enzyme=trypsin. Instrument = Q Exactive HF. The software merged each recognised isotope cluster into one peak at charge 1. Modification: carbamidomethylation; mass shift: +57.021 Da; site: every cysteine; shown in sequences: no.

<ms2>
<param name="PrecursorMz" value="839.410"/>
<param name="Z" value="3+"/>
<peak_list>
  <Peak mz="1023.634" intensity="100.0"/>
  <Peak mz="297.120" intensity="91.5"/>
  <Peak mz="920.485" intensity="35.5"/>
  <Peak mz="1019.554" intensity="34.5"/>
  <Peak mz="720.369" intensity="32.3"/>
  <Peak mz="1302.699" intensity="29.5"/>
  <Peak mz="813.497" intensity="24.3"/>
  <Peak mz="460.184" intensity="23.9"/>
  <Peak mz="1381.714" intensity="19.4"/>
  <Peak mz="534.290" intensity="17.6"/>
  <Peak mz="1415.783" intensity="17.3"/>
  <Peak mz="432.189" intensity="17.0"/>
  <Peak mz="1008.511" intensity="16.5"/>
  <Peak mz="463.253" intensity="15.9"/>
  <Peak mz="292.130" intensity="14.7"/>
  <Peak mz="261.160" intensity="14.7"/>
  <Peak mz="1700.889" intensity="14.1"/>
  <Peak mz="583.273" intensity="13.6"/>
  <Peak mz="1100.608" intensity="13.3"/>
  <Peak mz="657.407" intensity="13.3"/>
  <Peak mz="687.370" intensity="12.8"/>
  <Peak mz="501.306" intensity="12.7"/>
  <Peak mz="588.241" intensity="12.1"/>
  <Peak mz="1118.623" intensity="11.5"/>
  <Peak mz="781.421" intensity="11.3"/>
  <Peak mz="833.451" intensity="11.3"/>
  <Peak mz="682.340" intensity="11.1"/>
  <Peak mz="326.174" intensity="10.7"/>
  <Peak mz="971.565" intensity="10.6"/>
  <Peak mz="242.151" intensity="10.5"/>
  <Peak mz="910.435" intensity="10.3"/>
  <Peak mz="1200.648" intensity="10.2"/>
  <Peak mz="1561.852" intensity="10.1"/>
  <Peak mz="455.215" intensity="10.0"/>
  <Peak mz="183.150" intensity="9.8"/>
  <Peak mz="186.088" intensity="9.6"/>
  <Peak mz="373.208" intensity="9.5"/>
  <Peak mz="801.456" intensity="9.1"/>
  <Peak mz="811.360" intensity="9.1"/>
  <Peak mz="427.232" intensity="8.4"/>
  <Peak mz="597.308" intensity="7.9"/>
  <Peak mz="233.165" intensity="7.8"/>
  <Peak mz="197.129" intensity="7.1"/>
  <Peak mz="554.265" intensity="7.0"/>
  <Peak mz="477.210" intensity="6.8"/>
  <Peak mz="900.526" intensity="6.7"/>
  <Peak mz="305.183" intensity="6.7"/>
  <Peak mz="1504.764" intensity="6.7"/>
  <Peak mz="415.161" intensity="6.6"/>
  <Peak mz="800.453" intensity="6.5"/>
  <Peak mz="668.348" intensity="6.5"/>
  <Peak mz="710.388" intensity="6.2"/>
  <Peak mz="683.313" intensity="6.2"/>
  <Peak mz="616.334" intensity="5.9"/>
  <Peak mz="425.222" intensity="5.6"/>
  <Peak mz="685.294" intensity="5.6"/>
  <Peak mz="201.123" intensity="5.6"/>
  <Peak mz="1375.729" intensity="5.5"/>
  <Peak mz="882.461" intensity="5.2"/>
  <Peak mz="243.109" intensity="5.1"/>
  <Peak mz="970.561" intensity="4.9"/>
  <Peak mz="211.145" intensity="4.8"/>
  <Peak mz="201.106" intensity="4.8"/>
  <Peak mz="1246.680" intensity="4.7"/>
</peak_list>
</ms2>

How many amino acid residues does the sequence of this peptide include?
Length: 23 residues.

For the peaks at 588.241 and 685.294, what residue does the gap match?
The difference is 97.053, which corresponds to proline (P), residue mass 97.053.

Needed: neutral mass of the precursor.
That works out to 2515.208 Da: (m/z − 1.00728) × 3.

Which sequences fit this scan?
* (pyro)-QGQYQPMPVEEQVVSIWAGTTGK: 0.99

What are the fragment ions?
297.120 is b3, 305.183 is y3, 326.174 is internal PVE, 425.222 is internal PMPV, 432.189 is a4, 455.215 is internal PVEE, 460.184 is b4, 463.253 is y5, 477.210 is internal GQYQ, 534.290 is y6, 554.265 is internal PMPVE, 583.273 is internal PVEEQ, 588.241 is b5, 682.340 is internal PVEEQV, 683.313 is internal PMPVEE, 685.294 is b6, 720.369 is y7, 833.451 is y8, 920.485 is y9, 1019.554 is y10, 1100.608 is y11-H2O, 1118.623 is y11, 1246.680 is y12, 1375.729 is y13, 1504.764 is y14, 1700.889 is y16

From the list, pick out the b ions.
b3, b4, b5 and b6.